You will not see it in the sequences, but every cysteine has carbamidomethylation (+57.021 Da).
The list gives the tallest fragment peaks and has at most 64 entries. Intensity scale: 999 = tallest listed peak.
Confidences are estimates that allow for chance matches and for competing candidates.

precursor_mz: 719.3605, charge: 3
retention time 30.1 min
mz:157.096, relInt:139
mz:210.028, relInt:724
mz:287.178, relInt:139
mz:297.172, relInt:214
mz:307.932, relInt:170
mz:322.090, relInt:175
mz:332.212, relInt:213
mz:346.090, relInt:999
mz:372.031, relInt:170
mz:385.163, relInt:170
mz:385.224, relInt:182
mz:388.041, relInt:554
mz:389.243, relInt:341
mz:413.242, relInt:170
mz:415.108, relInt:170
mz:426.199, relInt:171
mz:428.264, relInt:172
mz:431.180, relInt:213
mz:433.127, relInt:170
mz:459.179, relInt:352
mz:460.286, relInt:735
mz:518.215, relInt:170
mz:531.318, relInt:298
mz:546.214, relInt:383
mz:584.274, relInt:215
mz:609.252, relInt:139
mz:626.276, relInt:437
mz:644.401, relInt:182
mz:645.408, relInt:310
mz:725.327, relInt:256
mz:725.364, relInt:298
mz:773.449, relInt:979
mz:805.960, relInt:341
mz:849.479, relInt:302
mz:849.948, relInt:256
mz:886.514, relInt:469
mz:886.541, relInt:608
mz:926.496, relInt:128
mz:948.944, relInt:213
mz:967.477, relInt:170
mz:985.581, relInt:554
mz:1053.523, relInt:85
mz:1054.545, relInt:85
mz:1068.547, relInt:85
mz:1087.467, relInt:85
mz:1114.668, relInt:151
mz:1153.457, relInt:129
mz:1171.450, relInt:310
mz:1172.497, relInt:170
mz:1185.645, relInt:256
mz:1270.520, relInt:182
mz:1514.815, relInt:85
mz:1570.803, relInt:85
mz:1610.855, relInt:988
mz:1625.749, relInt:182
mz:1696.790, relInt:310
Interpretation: DDDLSPAEQAEVLELAAELK (prob. 99%)
Molecular formula: C92H150N22O37; Theoretical neutral mass: 2155.0532 Da; Precursor mass error: +3.0 ppm; Matched intensity: 48%; Bonds covered: 10 of 19; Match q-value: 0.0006; Observed mass: 2155.060 Da
Peak identities:
y3	389.243
y4	460.286
y5	531.318
y6	644.401
y7	773.449
y8	886.514
y9	985.581
y15	1610.855
b3	346.090
b4	459.179
b5	546.214
b12	1270.520
b15	1625.749
b16	1696.790
b11-H2O	1153.457
a4	431.180
a5	518.215
internal AEVL	413.242
internal PAEQ	426.199

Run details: Sample details: organism: Mycobacterium bovis BCG; medium: Sauton medium; extract: SDS-PAGE gel band, in-gel trypsin digest. Proteolytic enzyme: trypsin. Acquisition was done on TripleTOF 5600.